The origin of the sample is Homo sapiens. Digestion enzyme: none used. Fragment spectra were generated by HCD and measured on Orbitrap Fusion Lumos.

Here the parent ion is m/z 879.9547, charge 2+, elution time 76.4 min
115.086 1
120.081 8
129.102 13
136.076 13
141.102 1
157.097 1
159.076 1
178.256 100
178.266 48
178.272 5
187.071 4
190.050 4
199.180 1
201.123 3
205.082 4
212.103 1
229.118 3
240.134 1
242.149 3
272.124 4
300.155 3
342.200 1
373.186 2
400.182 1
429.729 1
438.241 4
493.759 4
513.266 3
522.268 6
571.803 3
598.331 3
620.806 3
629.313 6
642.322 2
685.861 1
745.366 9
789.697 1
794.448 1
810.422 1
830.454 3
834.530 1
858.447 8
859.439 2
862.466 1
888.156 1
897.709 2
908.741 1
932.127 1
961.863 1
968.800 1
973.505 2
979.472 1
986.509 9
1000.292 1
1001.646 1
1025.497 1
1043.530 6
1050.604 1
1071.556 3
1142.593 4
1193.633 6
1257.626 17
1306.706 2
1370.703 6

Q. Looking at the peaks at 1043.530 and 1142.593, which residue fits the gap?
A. Taking the difference yields 99.063, in agreement with valine (V), residue mass 99.068.

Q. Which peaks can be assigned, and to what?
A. y2 +DA 205.082, b2 +AD 187.071, b6 598.331, b7 +M[Oxidation] 745.366, b8 +L 858.447, b8 2+ 429.729, b9 +Q 986.509, b9 2+ 493.759, b10 +G 1043.530, b10 2+ 522.268, b11 +V 1142.593, b11 2+ 571.803, b12 +D 1257.626, b12 2+ 629.313, b13 +L 1370.703, b13 2+ 685.861, b8-CH4SO 794.448, b10-H2O 2+ 513.266, b12-CH4SO 1193.633, b12-NH3 2+ 620.806, b13-CH4SO 1306.706, a2 159.076, a8 830.454, internal-GVD 272.124, internal-LAD 300.155, internal-DLL 342.200, internal-QGVD 400.182

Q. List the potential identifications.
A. {"ADARALM[Oxidation]LQGVDLLADA": "99%"}

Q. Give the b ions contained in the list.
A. b2, b6, b7, b8, b9, b10, b11, b12 and b13.

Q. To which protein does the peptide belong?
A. 60 kDa heat shock protein, mitochondrial (HSPD1, P10809), residues 34 to 50.